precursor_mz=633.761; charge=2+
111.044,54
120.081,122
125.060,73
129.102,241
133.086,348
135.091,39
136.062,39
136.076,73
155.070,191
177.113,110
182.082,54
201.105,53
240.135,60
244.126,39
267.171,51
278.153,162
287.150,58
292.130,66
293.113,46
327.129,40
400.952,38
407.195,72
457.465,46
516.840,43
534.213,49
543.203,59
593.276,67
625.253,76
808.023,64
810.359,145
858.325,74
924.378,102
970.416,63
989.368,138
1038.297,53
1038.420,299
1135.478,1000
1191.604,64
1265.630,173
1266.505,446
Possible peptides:
1) MPNDSEWEKM (0.99)
Share of listed intensity explained: 41%
Cleavages seen: 6 of 9
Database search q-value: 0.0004
Protein's organism: Homo sapiens
Order not shown by the fragments: D4-E6, K9-M10
Peaks accounted for: y9 (1135.478) | y8 (1038.420) | y2 (278.153) | b8 (989.368) | y7 (924.378) | precursor-NH3++ (625.253) | y3 (407.195) | y4 (593.276) | int PNDSE (543.203) | a2 (201.105) | int PND (327.129)

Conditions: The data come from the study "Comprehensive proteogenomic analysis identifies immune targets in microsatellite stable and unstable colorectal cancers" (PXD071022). The sample comes from Homo sapiens. Sample details: material: primary tumor tissue (rectum); clinical group: rectum adenocarcinoma; extract: HLA class I peptides (W6/32 immunoprecipitation). The samples were not digested with a protease. For these measurements the instrument was Orbitrap Ascend.